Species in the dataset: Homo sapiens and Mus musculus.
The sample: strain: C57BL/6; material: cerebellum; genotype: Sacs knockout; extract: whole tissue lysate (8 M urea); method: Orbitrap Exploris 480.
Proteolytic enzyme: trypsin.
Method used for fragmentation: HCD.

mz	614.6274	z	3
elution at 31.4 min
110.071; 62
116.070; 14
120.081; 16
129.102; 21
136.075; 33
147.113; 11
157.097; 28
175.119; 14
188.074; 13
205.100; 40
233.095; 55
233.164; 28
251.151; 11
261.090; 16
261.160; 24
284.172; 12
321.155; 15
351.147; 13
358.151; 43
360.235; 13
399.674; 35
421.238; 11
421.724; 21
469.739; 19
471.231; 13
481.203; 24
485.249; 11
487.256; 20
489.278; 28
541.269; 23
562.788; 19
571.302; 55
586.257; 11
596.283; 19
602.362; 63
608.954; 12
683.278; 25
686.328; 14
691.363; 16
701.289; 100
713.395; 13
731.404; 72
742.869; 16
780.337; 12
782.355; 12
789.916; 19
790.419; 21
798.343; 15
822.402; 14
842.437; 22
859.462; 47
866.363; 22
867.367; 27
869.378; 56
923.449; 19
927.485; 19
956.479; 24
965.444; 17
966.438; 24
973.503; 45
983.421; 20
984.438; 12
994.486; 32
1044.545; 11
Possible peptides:
1. YGHLDDPANQEIERGK (prob. 99%)
Molecular formula: C78H120N24O28
Monoisotopic mass: 1840.8704 Da
Intensity explained: 64%
Backbone bonds with an ion: 13 of 15
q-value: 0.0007
Organism: Mus musculus
Neutral mass: 1840.860 Da
Peptide ends: one end was not made by the enzyme
Stretches of unproven order: Y1-G2, R14-G15
Matched peaks: 147.113 is y1 | 360.235 is y3 | 489.278 is y4 | 602.362 is y5 | 731.404 is y6 | 859.462 is y7 | 973.503 is y8 | 487.256 is y8^2 | 1044.545 is y9 | 571.302 is y10^2 | 686.328 is y12^2 | 742.869 is y13^2 | 541.269 is y14^3 | 358.151 is b3 | 471.231 is b4 | 586.257 is b5 | 701.289 is b6 | 351.147 is b6^2 | 798.343 is b7 | 399.674 is b7^2 | 869.378 is b8 | 983.421 is b9 | 129.102 is y1-H2O | 713.395 is y6-H2O | 842.437 is y7-NH3 | 421.724 is y7-NH3^2 | 956.479 is y8-NH3 | 562.788 is y10-NH3^2 | 683.278 is b6-H2O | 780.337 is b7-H2O | 608.954 is precursor-NH3^3 | 251.151 is internal HL | 481.203 is internal HLDD | 110.071 is H immonium | 136.075 is Y immonium